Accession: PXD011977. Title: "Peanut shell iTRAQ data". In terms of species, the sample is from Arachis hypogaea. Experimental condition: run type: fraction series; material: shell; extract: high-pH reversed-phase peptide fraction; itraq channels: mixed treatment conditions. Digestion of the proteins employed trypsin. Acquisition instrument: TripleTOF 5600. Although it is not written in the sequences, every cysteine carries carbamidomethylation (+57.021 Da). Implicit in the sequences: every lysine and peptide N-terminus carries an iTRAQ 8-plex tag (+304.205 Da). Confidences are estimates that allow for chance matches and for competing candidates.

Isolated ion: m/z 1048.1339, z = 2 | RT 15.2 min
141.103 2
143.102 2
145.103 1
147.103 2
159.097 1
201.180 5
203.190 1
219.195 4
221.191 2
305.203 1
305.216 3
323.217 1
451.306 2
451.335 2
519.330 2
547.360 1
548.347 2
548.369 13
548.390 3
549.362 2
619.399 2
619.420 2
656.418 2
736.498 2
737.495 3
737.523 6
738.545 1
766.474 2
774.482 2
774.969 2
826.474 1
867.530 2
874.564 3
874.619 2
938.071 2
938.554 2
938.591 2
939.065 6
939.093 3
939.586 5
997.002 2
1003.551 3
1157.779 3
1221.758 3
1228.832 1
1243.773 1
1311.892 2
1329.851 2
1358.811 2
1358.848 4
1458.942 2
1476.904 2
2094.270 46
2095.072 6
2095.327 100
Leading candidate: KHGLLATFAPK
Match confidence: confident
Runners-up: none found
Error: -26.2 ppm
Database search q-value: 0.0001
Protein: GS catalytic domain-containing protein (Ahy_A02g005534, A0A445E722)
Species: Arachis hypogaea
Precursor neutral mass: 2094.253 Da
Residues whose order the peaks leave open: G3-L5, P10-K11
Interpreted peaks: 548.369 y2, 619.399 y3, 656.418 b7-H2O++, 737.523 b1, 766.474 y4, 774.482 b9++, 867.530 y5, 874.564 b2, 938.554 y6, 1157.779 b5, 1221.758 y9, 1329.851 b7, 1358.811 y10, 1476.904 b8, 2095.327 p